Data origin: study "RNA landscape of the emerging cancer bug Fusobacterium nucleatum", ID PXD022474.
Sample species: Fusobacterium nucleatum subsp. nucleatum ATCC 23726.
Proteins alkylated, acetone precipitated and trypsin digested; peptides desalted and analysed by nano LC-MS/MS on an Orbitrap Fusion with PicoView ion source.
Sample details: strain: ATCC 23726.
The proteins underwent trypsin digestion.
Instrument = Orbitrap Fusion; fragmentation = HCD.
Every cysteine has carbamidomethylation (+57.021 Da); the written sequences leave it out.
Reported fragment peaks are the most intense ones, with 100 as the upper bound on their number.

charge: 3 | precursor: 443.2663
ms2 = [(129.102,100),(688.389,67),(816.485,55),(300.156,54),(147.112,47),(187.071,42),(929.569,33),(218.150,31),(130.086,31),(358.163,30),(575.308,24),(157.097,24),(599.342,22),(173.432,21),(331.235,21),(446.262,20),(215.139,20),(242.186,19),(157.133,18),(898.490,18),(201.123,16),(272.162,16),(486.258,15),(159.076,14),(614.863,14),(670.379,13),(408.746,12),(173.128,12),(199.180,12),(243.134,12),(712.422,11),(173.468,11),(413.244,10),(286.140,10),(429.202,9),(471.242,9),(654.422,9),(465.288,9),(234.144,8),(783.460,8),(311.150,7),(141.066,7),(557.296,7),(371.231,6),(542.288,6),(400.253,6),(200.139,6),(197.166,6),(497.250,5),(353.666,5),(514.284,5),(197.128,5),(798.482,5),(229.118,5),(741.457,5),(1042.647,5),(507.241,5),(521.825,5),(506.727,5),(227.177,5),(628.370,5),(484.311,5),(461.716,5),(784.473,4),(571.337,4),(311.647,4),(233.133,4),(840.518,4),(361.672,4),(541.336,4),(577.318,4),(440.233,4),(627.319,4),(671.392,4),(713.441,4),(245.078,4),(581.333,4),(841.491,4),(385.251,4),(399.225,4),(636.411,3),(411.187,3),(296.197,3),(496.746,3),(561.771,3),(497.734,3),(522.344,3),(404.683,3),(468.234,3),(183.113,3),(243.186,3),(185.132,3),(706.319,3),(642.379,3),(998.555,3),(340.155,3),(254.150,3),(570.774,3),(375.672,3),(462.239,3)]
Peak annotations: 147.112 y(1) +K, 218.150 y(2) +A, 331.235 y(3) +L, 446.262 y(4) +D, 575.308 y(5) +E, 688.389 y(6) +L, 816.485 y(7) +K, 408.746 y(7)^2+, 929.569 y(8) +L, 465.288 y(8)^2+, 1042.647 y(9) +I, 521.825 y(9)^2+, 614.863 y(11)^2+ +GE, 157.097 b(2) +VG, 286.140 b(3) +E, 399.225 b(4) +I, 130.086 y(1)-NH3, 200.139 y(2)-H2O, 201.123 y(2)-NH3, 557.296 y(5)-H2O, 670.379 y(6)-H2O, 798.482 y(7)-H2O, 129.102 a(2), 371.231 a(4), 159.076 internal GE-CO, 187.071 internal GE, 199.180 internal IL-CO, 215.139 internal EI-CO, 227.177 internal IL, 229.118 internal DL, 242.186 internal LK, 243.134 internal EI, 245.078 internal ED, 300.156 internal GEI, 358.163 internal LED, 429.202 internal EDLA, 471.242 internal LEDL, 484.311 internal EILK, 486.258 internal KLED
Putative peptide: VGEILKLEDLAK [0.99]
Formula: C60H106N14O19 | Calculated monoisotopic mass: 1326.7759 Da | Error: +0.9 ppm | Bond coverage: 11 of 11 | Source protein: Fructose-1,6-bisphosphatase (glpX, D5RCD7) | Protein positions: 273-284 | Measured neutral mass: 1326.777 Da